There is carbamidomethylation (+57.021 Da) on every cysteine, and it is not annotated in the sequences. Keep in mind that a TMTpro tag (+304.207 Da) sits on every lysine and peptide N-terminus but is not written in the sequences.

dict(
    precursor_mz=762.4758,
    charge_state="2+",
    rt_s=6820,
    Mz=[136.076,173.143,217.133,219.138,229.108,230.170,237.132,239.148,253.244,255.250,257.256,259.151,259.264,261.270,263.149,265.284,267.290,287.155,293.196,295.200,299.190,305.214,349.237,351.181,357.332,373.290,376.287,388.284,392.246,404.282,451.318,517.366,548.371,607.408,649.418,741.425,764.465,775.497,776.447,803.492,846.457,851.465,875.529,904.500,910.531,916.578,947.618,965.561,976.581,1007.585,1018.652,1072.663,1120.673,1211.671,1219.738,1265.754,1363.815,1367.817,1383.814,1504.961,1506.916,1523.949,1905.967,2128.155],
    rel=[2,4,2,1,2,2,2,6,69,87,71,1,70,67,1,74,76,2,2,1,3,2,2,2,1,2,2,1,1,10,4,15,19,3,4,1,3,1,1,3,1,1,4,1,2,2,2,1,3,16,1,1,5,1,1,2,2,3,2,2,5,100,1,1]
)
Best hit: VLPFNTPK 0.90
Chemical formula: C60[13C]14H120N12[15N]4O17 | Calculated monoisotopic mass: 1522.9368 Da | Cleavages seen: 6 of 7 | Source protein: Coiled-coil domain containing 124 (Ccdc124, G3H4B6) | Protein positions: 210-217 | Protein's organism: Cricetulus griseus | Measured neutral mass: 1522.937 Da | Stretches of unproven order: F4-N5
Explained peaks: 305.214 [tag ion]; 376.287 [a1]; 404.282 [b1]; 451.318 [y1]; 517.366 [b2]; 548.371 [y2]; 649.418 [y3]; 875.529 [b5]; 910.531 [y5]; 976.581 [b6]; 1007.585 [y6]; 1120.673 [y7]; 1523.949 [precursor]

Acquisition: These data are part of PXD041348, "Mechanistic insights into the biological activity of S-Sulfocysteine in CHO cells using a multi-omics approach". Biological source: Cricetulus griseus. Recorded for this sample: run type: fraction series; strain: CHO-K1 GS; material: cells; extract: tryptic peptides, high pH reversed-phase fraction; fraction: fraction 4. Enzyme: trypsin. Run on timsTOF Pro.